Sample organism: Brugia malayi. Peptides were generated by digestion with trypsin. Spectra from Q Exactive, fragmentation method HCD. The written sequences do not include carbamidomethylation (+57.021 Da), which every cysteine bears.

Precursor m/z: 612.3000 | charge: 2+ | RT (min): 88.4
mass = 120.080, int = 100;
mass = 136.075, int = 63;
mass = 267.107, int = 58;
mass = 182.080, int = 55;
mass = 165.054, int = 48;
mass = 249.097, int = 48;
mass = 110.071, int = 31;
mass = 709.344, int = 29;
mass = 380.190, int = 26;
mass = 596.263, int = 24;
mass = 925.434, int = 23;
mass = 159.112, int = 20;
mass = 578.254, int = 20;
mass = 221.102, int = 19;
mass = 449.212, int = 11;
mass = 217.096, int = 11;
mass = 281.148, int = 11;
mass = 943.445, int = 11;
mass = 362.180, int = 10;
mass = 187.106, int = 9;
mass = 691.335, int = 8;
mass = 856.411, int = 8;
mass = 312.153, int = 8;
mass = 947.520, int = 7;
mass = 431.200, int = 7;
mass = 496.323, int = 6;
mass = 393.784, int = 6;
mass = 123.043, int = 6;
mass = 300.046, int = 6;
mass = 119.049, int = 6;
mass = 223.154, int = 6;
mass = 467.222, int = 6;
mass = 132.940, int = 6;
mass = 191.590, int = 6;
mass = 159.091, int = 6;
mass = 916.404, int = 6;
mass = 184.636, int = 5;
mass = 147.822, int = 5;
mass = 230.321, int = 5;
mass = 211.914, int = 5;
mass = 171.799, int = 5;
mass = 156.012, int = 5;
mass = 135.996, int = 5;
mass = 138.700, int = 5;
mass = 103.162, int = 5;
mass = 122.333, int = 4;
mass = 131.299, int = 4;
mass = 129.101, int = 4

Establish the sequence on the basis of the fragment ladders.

Neutral mass 1222.585 Da (precursor m/z 612.3000, 2+).

Here is the b series, read from the N-terminus and starting from a proton (1.007):
b2 267.107: +266.100 = maybe E + H; order not shown
b3 380.190: +113.083 = L/I
b4 467.222: +87.032 = S
b5 596.263: +129.041 = E
b6 709.344: +113.081 = L/I
b7 856.411: +147.067 = F
b8 943.445: +87.034 = S
Gap between the last b ion and the whole peptide (MH+, less water): 262.14 = maybe V + Y; order not shown

Reading, N- to C-terminus: {266.100}LSELFS{262.14} (unresolved stretches are given as masses). Read L as L or I.

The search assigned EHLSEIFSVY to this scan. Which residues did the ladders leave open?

EH accounts for the 266.100 gap (calc. 266.102).
VY accounts for the 262.14 gap (calc. 262.132).
The peptide's calculated mass is 1222.587 Da.

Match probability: 99%
Peak labels: y1 at 182.080, y2 at 281.148, b2 at 267.107, b3 at 380.190, b4 at 467.222, b5 at 596.263, b6 at 709.344, b7 at 856.411, b8 at 943.445, b2-18 at 249.097, b3-18 at 362.180, b4-18 at 449.212, b5-18 at 578.254, b6-18 at 691.335, b8-18 at 925.434, internal SV-28 at 159.112, internal SV at 187.106, immonium H at 110.071, immonium F at 120.080, immonium Y at 136.075